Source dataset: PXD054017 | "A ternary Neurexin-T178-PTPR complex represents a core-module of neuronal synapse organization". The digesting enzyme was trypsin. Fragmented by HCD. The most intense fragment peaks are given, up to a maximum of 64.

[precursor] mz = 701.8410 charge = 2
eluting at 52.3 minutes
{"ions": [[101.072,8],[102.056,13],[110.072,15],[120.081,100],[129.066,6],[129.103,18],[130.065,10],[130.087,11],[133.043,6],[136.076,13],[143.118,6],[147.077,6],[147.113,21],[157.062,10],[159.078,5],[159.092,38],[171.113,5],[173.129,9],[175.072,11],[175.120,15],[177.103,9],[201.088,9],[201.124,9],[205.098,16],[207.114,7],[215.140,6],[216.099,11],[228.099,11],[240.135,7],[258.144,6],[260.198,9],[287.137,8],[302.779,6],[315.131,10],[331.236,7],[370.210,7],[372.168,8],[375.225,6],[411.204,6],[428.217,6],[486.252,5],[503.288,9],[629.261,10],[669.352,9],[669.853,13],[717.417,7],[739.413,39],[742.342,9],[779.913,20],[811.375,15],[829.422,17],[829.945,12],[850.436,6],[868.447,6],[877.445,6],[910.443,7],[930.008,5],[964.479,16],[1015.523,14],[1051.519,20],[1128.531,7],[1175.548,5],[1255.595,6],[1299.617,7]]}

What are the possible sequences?
FGFSSC[Carbamidomethyl]TLQVEK (0.99)

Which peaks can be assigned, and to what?
147.113 -> y1, 375.225 -> y3, 503.288 -> y4, 717.417 -> y6, 877.445 -> y7, 964.479 -> y8, 1051.519 -> y9, 1255.595 -> y11, 205.098 -> b2, 129.103 -> y1-H2O, 130.087 -> y1-NH3, 258.144 -> y2-H2O, 177.103 -> a2, 101.072 -> Q immonium, 102.056 -> E immonium, 120.081 -> F immonium, 133.043 -> C(cam) immonium

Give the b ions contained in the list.
b2.

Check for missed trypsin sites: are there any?
No, none.